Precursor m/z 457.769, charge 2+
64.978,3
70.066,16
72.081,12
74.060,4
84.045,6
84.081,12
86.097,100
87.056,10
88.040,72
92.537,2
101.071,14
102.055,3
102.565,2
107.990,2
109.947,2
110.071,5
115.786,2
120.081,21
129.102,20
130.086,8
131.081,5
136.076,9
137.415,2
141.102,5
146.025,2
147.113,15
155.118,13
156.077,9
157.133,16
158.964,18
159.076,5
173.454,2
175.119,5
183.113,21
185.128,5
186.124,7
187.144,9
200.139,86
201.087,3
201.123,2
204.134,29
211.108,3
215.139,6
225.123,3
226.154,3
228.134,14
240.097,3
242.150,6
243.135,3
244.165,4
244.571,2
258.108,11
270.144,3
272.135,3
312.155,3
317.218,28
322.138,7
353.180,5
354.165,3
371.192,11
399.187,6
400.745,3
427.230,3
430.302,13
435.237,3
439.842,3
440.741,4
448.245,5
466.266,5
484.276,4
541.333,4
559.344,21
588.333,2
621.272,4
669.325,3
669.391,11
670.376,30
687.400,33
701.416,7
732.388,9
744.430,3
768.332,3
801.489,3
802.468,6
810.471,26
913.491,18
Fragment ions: 147.113 -> y1, 204.134 -> y2, 317.218 -> y3, 430.302 -> y4, 559.344 -> y5, 687.400 -> y6, 400.745 -> y7²⁺, 228.134 -> b2, 129.102 -> y1-H2O, 130.086 -> y1-NH3, 186.124 -> y2-H2O, 541.333 -> y5-H2O, 669.391 -> y6-H2O, 670.376 -> y6-NH3, 211.108 -> b2-NH3, 87.056 -> a1, 200.139 -> a2, 215.139 -> internal-EI-CO, 225.123 -> internal-EI-H2O, 240.097 -> internal-QE-H2O, 242.150 -> internal-LQ, 243.135 -> internal-EI, 258.108 -> internal-QE, 353.180 -> internal-LQE-H2O, 371.192 -> internal-LQE, 484.276 -> internal-LQEI, 84.045 -> imm. E-H2O, 84.081 -> imm. K-NH3, 86.097 -> imm. L/I, 101.071 -> imm. Q, 102.055 -> imm. E
Proposed sequence: NLQEILGK
Confidence: confident, 99%
Chemical formula: C40H71N11O13; Matched intensity: 56%; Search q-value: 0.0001; Neutral mass: 913.523 Da; Order not shown by the fragments: none

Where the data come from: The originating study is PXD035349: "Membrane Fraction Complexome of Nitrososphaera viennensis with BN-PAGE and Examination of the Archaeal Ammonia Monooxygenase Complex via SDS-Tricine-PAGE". Source species: Nitrososphaera viennensis EN76. Sample details: strain: EN76; material: membrane fraction; medium: freshwater medium with ammonium chloride and pyruvate; setting: continuous bioreactor culture; extract: n-dodecyl-beta-D-maltoside solubilised membrane proteins, gel bands. The proteins had been digested by trypsin. Instrument of acquisition: Q Exactive HF. These are deconvoluted peaks, so an ion of higher charge, the precursor included, can appear at its 1+ m/z.